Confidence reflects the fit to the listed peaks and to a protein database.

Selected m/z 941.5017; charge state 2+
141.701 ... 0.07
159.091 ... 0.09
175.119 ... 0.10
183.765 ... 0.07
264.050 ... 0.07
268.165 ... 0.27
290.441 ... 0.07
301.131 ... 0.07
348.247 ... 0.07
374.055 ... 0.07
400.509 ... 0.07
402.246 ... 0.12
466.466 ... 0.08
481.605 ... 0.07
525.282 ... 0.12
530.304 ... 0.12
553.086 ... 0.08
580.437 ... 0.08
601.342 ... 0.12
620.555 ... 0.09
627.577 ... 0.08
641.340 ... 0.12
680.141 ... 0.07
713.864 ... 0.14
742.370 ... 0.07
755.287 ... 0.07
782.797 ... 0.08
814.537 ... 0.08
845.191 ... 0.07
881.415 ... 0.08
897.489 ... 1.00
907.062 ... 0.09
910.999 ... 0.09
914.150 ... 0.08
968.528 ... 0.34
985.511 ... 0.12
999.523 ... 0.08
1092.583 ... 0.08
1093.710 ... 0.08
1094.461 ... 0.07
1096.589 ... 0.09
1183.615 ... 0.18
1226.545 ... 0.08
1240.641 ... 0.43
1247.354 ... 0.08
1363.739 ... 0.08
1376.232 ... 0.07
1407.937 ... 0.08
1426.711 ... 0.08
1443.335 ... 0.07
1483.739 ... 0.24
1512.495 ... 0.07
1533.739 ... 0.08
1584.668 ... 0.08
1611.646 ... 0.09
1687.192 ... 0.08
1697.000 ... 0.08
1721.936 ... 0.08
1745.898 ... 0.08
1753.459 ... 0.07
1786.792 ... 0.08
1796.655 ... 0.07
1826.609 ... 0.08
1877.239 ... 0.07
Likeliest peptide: VSVIGWGSQAPAQAQNLR
Match probability: 0.99
Mods: none; Monoisotopic mass: 1880.9857 Da; Precursor mass error: +1.7 ppm; Cleavages seen: 11 of 17; Protein: Acetohydroxy-acid reductoisomerase (CHLRE_10g434750v5, A8IAT4); Organism: Chlamydomonas reinhardtii; Stretches of unproven order: V1-I4, P11-Q13, N16-L17
Matched peaks: y8 897.489, y12 1240.641, y9 968.528, b3-H2O 268.165, y14 1483.739, y11 1183.615, y13++ 713.864, y5 601.342, b10 985.511, y3 402.246, y4 530.304, y1 175.119, y10 1096.589, W immonium 159.091, y13 1426.711, internal GWG 301.131, y14++ 742.370

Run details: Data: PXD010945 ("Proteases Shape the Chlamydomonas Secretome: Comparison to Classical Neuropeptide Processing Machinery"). The sample was prepared from Chlamydomonas reinhardtii. Sample conditions: material: soluble secretome of mating gametes; extract: SDS-PAGE gel slice, tryptic digest. Proteolytic enzyme: trypsin. MS used: Orbitrap Fusion.